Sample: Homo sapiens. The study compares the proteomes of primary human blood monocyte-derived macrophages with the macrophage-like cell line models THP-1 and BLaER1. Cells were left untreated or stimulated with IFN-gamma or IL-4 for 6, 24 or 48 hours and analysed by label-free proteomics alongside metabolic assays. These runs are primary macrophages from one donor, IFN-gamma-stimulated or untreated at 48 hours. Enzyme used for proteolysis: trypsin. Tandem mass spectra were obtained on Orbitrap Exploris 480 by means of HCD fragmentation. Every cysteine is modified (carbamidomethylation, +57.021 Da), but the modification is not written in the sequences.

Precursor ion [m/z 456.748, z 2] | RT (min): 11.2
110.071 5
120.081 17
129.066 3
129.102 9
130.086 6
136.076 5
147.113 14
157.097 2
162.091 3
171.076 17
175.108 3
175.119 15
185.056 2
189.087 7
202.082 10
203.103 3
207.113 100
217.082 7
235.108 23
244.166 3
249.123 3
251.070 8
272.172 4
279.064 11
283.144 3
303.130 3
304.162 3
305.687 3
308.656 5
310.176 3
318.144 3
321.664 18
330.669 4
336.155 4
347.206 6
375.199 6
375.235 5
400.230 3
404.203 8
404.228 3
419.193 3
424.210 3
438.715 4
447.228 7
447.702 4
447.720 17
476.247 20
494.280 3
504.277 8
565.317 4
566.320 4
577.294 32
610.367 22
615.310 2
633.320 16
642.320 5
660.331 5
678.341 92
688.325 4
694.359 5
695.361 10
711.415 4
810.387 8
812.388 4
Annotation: 175.119 (y1), 185.056 (b2-NH3), 202.082 (b2), 272.172 (y2), 303.130 (b3), 305.687 (y5++), 347.206 (y6-H2O++), 400.230 (y3), 404.228 (y7-H2O++), 610.367 (y5), 711.415 (y6)
Interpretation: SNTPLQPR
Probability correct: 0.90
Chemical formula: C38H65N13O13
Calculated monoisotopic mass: 911.4825 Da
Matched intensity: 12%
Cleavages seen: 5 of 7
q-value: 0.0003
Observed mass: 911.481 Da
Order not fixed by the main ion series: S1-N2, P4-L5